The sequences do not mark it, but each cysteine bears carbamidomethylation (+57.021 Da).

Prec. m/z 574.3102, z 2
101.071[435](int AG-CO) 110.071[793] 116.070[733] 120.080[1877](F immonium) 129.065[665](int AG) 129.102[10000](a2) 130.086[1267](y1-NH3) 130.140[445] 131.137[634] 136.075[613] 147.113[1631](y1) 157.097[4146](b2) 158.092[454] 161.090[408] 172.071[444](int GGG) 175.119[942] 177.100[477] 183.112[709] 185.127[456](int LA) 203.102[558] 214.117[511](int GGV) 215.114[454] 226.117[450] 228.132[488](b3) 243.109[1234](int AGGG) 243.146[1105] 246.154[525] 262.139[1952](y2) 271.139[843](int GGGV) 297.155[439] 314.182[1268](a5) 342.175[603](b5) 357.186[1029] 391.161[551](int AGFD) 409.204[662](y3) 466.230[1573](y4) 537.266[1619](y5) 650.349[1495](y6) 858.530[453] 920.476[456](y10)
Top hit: GVAGGGVLAGFDK
Confidence in the match: 0.99
Elemental formula: C51H82N14O16; Monoisotopic mass: 1146.6033 Da; Backbone bonds with an ion: 9 of 12; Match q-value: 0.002; Measured neutral mass: 1146.606 Da

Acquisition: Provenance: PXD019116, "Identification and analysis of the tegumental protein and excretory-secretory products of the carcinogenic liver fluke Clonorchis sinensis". Organisms in this study: Rattus norvegicus and Clonorchis sinensis. Conditions of this sample: time: adult stage. The proteins had been digested by trypsin. The instrument in this experiment was LTQ Orbitrap Elite.